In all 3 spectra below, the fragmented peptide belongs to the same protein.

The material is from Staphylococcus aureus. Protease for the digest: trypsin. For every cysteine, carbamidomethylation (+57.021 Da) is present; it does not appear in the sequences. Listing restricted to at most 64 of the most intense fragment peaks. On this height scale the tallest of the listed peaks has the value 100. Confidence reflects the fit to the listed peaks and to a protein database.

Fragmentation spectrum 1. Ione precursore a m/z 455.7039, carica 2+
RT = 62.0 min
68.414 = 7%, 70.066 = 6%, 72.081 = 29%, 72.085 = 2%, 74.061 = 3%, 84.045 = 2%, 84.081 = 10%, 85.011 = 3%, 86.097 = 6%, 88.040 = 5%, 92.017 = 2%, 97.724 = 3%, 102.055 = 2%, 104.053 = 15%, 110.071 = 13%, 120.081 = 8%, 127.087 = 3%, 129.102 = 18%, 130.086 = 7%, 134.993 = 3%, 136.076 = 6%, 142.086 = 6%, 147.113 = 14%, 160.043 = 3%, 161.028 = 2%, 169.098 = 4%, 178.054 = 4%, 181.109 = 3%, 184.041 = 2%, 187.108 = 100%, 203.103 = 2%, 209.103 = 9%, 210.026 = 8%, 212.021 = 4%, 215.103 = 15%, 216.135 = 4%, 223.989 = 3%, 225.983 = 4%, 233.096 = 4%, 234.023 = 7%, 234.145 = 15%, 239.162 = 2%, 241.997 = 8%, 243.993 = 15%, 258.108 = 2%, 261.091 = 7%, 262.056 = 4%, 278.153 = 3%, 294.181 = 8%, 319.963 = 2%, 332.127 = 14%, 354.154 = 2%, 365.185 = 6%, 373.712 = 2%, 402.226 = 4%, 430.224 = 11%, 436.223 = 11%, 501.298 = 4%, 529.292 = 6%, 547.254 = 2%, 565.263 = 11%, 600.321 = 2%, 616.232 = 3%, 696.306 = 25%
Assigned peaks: 147.113 = y1; 234.145 = y2; 365.185 = y3; 436.223 = y4; 565.263 = y5; 696.306 = y6; 215.103 = b2; 129.102 = y1-H2O; 130.086 = y1-NH3; 216.135 = y2-H2O; 547.254 = y5-H2O; 88.040 = a1; 187.108 = a2; 233.096 = internal ME-CO; 261.091 = internal ME; 332.127 = internal MEA; 72.081 = imm. V; 84.045 = imm. E-H2O; 84.081 = imm. K-NH3; 102.055 = imm. E; 104.053 = imm. M
Proposed sequence: DVMEAMSK, very high

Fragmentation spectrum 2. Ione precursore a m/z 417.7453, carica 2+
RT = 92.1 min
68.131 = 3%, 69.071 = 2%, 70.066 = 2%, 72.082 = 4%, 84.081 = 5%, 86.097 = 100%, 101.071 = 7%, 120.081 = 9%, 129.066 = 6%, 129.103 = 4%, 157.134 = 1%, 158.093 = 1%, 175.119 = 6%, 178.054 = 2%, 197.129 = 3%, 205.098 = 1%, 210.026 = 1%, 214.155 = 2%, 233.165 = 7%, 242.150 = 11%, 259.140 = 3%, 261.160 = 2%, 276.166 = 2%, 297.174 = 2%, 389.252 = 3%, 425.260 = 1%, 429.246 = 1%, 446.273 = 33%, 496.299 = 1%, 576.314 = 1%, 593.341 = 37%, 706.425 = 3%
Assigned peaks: 175.119 = y1; 276.166 = y2; 389.252 = y3; 446.273 = y4; 593.341 = y5; 297.174 = y5 2+; 706.425 = y6; 129.066 = b2; 242.150 = b3; 158.093 = y1-NH3; 259.140 = y2-NH3; 429.246 = y4-NH3; 576.314 = y5-NH3; 101.071 = a2; 214.155 = a3; 205.098 = internal FG; 233.165 = internal IF-CO; 261.160 = internal IF; 86.097 = imm. L/I; 120.081 = imm. F
Proposed sequence: GAIFGLTR, very high

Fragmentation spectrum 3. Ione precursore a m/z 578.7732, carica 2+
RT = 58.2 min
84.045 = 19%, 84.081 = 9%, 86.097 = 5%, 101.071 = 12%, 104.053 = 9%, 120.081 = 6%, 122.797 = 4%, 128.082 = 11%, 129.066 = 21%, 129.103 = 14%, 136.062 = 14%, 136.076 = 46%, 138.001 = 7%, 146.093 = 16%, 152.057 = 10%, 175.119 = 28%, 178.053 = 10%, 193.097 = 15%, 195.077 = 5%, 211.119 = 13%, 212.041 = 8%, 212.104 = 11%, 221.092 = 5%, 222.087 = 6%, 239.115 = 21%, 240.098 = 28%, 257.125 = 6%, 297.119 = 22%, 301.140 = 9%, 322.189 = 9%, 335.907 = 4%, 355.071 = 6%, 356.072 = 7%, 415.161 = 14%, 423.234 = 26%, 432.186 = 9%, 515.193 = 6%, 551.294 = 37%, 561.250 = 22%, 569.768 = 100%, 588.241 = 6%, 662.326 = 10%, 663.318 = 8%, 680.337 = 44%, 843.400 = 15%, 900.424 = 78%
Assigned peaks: 175.119 = y1; 322.189 = y2; 423.234 = y3; 551.294 = y4; 680.337 = y5; 843.400 = y6; 900.424 = y7; 257.125 = b2; 662.326 = y5-H2O; 239.115 = b2-H2O; 240.098 = b2-NH3; 297.119 = b3-NH3; 588.241 = b5-H2O; 101.071 = a1; 569.768 = parent-H2O 2+; 193.097 = internal GY-CO; 221.092 = internal GY; 84.045 = imm. E-H2O; 120.081 = imm. F; 136.076 = imm. Y
Proposed sequence: QQGYEQTFR, very high

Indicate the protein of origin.
Glycerol kinase (glpK, P63741).

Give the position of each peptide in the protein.
QQGYEQTFR (116-124), GAIFGLTR (361-368), DVMEAMSK (389-396).

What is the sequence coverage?
5% coverage, from 25 of 498 residues.